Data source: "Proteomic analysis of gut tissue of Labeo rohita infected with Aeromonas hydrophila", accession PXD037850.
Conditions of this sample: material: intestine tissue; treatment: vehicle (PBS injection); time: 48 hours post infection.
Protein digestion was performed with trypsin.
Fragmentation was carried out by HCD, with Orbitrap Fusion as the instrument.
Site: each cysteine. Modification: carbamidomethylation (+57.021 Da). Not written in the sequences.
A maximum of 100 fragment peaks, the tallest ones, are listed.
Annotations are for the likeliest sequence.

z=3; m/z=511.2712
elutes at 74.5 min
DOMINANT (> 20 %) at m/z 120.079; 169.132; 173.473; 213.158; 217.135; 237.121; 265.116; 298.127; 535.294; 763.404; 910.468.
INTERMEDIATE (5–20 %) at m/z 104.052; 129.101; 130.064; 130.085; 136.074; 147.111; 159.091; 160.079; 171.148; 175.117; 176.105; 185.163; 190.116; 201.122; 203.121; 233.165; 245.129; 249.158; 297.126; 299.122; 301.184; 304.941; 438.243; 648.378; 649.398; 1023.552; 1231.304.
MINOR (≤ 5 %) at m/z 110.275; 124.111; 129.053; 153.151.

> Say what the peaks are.
104.052: immonium M, 120.079: immonium F, 129.101: y_1-H2O, 130.085: y_1-NH3, 136.074: immonium Y, 147.111: y_1, 217.135: a_2, 245.129: b_2, 301.184: y_3, 438.243: y_4, 535.294: y_5, 648.378: y_6, 763.404: y_7, 910.468: y_8, 1023.552: y_9

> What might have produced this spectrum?
IMTYLFDLPHGPK
Confidence: 99%

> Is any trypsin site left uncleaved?
Missed sites: 0.

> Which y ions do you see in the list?
y1, y3, y4, y5, y6, y7, y8 and y9.